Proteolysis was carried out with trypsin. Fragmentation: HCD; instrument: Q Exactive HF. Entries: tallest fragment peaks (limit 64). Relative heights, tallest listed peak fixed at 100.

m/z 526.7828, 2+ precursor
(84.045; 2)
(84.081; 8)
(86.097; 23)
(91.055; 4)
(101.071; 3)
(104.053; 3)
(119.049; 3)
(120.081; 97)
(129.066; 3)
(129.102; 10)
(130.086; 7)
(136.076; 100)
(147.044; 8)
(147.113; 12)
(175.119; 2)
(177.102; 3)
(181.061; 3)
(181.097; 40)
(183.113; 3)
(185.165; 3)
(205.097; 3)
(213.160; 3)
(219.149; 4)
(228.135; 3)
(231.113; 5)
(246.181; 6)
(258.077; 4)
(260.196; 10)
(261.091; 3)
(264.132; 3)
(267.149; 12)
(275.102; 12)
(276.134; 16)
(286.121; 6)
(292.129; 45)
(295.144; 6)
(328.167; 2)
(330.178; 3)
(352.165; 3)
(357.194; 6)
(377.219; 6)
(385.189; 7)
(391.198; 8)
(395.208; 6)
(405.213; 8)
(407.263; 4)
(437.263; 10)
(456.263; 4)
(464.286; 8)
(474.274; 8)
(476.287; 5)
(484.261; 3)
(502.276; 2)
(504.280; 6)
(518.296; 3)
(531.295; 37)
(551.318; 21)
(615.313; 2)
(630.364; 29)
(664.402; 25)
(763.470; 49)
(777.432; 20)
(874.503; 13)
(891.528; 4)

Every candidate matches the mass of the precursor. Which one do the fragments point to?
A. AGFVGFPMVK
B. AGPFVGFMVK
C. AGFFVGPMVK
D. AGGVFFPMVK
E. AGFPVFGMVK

C
The b and y ion matches total 7 for A, 4 for B, 9 for C, 5 for D and 6 for E.

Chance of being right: 0.99
Fragment assignments: 84.081 (Imm-K-NH3), 101.071 (a2), 104.053 (Imm-M), 120.081 (Imm-F), 129.066 (b2), 129.102 (y1-H2O), 130.086 (y1-NH3), 147.113 (y1), 246.181 (y2), 276.134 (b3), 286.121 (GPM internal), 328.167 (PMV internal), 352.165 (GFF internal), 377.219 (y3), 385.189 (VGPM internal), 456.263 (y4-H2O), 474.274 (y4), 531.295 (y5), 630.364 (y6), 777.432 (y7)